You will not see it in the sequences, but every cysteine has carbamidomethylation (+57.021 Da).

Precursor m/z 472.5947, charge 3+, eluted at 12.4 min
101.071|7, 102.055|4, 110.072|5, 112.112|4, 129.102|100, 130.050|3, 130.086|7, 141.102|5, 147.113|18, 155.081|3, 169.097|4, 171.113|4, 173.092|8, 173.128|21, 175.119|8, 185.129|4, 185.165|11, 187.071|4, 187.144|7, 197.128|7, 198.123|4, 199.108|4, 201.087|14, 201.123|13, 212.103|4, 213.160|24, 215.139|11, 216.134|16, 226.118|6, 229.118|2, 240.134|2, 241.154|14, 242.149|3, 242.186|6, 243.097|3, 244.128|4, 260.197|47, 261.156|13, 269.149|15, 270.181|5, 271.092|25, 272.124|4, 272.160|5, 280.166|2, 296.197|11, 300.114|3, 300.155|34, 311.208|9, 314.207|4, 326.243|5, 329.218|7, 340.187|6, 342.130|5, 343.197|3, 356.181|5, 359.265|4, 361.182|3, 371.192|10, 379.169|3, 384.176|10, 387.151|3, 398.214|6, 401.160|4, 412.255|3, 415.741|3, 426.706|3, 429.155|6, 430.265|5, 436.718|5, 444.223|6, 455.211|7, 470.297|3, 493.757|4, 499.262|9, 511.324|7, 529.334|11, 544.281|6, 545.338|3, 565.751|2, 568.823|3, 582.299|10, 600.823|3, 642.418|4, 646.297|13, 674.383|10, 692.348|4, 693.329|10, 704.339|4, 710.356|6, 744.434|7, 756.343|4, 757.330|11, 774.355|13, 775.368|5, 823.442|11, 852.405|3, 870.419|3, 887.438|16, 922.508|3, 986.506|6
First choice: SKLTVLQM(ox)THNK
Reliability: 99%
Other candidates: none
Mods: oxidation on M8 | Elemental formula: C60H106N18O19S | Calculated mass: 1414.7602 Da | Mass error: +1.4 ppm | Share of listed intensity explained: 44% | Bonds covered: 10 of 11 | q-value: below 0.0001 | From protein: Optineurin (OPTN, Q96CV9) | Location: 384-395 | Precursor neutral mass: 1414.762 Da | Stretches of unproven order: S1-K2
Ions assigned:
| m/z | ion |
|---|---|
| 101.071 | imm. Q |
| 110.072 | imm. H |
| 129.102 | y1-H2O |
| 130.086 | y1-NH3 |
| 147.113 | y1 |
| 198.123 | b2-H2O |
| 199.108 | b2-NH3 |
| 216.134 | b2 |
| 244.128 | y2-NH3 |
| 261.156 | y2 |
| 296.197 | LTV-H2O internal |
| 311.208 | b3-H2O |
| 314.207 | LTV internal |
| 329.218 | b3 |
| 379.169 | y6-NH3++ |
| 398.214 | y3 |
| 412.255 | b4-H2O |
| 430.265 | b4 |
| 444.223 | y7++ |
| 493.757 | y8++ |
| 499.262 | y4 |
| 511.324 | b5-H2O |
| 529.334 | b5 |
| 544.281 | y9++ |
| 568.823 | y10-CH4SO++ |
| 582.299 | y5-CH4SO |
| 600.823 | y10++ |
| 642.418 | b6 |
| 646.297 | y5 |
| 710.356 | y6-CH4SO |
| 756.343 | y6-H2O |
| 757.330 | y6-NH3 |
| 774.355 | y6 |
| 823.442 | y7-CH4SO |
| 870.419 | y7-NH3 |
| 887.438 | y7 |
| 922.508 | y8-CH4SO |
| 986.506 | y8 |

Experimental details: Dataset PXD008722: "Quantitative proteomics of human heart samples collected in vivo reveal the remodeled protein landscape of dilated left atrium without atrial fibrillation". Species sampled: Homo sapiens. Sample conditions: material: right atrium biopsy; clinical group: mitral valve regurgitation; fraction: 6. Proteins were digested with trypsin. Measured on Q Exactive (HCD).